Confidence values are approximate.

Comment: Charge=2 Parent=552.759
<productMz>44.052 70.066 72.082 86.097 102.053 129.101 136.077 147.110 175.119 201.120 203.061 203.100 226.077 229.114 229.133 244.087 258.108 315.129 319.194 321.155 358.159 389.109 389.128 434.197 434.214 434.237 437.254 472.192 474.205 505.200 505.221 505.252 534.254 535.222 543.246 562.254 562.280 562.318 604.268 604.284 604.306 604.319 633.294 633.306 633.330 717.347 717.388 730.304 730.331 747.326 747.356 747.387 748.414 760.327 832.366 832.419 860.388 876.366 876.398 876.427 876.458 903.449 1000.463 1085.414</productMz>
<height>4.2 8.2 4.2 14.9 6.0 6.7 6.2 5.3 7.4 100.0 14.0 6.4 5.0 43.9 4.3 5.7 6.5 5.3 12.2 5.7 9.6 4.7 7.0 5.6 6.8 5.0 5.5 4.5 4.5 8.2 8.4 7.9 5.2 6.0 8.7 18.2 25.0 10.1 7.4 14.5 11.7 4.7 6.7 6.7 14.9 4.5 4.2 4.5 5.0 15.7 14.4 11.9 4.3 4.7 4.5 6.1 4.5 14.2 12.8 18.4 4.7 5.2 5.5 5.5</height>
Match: DLENAGADATK
Assignment confidence: very strong
PTMs: none
Molecular formula: C44H73N13O20
Explained intensity: 50%
From protein: GMP reductase (guaC, A5VHL9)
Residues: 155-165
Protein's organism: Limosilactobacillus reuteri
Explained peaks: 86.10 -> imm L/I; 102.05 -> imm E; 129.10 -> y1-H2O+; 147.11 -> y1+; 201.12 -> a2+; 226.08 -> internal EN-H2O; 229.11 -> b2+; 244.09 -> internal EN; 258.11 -> internal ADA; 315.13 -> internal ENA; 319.19 -> y3+; 358.16 -> b3+; 434.21 -> y4+; 472.19 -> b4+; 505.25 -> y5+; 543.25 -> b5+; 562.28 -> y6+; 633.33 -> y7+; 730.33 -> y8-NH3+; 747.36 -> y8+; 876.40 -> y9+

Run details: Enzymatic digestion was performed using trypsin. The instrument in this experiment was TripleTOF 5600.